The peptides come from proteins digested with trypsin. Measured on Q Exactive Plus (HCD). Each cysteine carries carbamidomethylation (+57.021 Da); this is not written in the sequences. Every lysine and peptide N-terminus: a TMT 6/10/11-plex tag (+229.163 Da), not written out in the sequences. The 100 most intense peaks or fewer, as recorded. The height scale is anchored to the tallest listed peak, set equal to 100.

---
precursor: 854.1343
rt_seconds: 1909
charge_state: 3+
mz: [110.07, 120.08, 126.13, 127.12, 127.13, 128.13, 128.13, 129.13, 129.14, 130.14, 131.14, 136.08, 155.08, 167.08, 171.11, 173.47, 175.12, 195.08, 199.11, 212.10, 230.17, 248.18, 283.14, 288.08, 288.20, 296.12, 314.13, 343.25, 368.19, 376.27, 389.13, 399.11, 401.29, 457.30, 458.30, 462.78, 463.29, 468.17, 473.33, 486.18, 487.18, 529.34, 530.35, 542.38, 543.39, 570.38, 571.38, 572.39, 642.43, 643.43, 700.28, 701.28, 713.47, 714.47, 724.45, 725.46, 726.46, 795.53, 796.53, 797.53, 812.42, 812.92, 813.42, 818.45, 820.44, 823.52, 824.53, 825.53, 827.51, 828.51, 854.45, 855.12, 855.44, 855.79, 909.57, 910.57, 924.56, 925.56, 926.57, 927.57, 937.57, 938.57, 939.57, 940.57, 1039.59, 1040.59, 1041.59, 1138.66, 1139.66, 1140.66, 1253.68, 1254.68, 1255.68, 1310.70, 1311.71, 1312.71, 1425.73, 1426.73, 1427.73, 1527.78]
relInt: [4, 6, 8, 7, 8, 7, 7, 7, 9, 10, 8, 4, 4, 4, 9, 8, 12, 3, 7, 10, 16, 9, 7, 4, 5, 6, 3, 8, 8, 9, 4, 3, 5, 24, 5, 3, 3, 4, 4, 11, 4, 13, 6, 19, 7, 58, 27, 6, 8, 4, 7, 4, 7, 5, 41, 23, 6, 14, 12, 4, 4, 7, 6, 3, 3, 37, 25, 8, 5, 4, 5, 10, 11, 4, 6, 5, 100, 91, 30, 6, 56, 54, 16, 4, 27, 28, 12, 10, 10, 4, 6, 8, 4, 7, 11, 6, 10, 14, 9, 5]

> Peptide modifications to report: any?
Yes, as follows: deamidation on N10.

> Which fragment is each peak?
175.12 = y1+; 288.20 = y2+; 401.29 = y3+; 529.34 = y4+; 642.43 = y5+; 713.47 = y6+; 827.51 = y7+; 924.56 = y8+; 462.78 = y8++; 1039.59 = y9+; 1138.66 = y10+; 1253.68 = y11+; 1310.70 = y12+; 1425.73 = y13+; 812.42 = y15++; 343.25 = b1+; 457.30 = b2+; 570.38 = b3+; 724.45 = b5+; 823.52 = b6+; 937.57 = b7+; 542.38 = a3+; 795.53 = a6+; 909.57 = a7+; 155.08 = int PG; 171.11 = int PT-CO; 199.11 = int PT; 212.10 = int NP; 283.14 = int PNA; 288.08 = int N[Deamidated]GD; 296.12 = int PTN[Deamidated]-H2O; 314.13 = int PTN[Deamidated]; 368.19 = int PGVN; 389.13 = int TN[Deamidated]GD; 486.18 = int PTN[Deamidated]GD; 230.17 = intact tag; 126.13 = tag reporter; 127.12 = tag reporter; 127.13 = tag reporter; 128.13 = tag reporter; 128.13 = tag reporter; 129.13 = tag reporter; 129.14 = tag reporter; 130.14 = tag reporter; 131.14 = tag reporter; 458.30 = b2+ 13C; 463.29 = y8++ 13C; 487.18 = int PTN[Deamidated]GD 13C; 530.35 = y4+ 13C; 543.39 = a3+ 13C; 571.38 = b3+ 13C; 572.39 = b3+ 13C2; 643.43 = y5+ 13C; 714.47 = y6+ 13C; 725.46 = b5+ 13C; 726.46 = b5+ 13C2; 796.53 = a6+ 13C; 797.53 = a6+ 13C2; 812.92 = y15++ 13C; 813.42 = y15++ 13C2; 824.53 = b6+ 13C; 825.53 = b6+ 13C2; 828.51 = y7+ 13C; 910.57 = a7+ 13C; 925.56 = y8+ 13C; 926.57 = y8+ 13C2; 927.57 = y8+ 13C3; 938.57 = b7+ 13C; 939.57 = b7+ 13C2; 940.57 = b7+ 13C3; 1040.59 = y9+ 13C; 1041.59 = y9+ 13C2; 1139.66 = y10+ 13C; 1140.66 = y10+ 13C2; 1254.68 = y11+ 13C; 1255.68 = y11+ 13C2; 1311.71 = y12+ 13C; 1312.71 = y12+ 13C2; 1426.73 = y13+ 13C; 1427.73 = y13+ 13C2

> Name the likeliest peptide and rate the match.
INLPGVNPTN[Deamidated]GDVDPNAIQILR, 0.98

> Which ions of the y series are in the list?
y1, y2, y3, y4, y5, y6, y7, y8, y9, y10, y11, y12, y13 and y15.

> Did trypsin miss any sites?
No, none.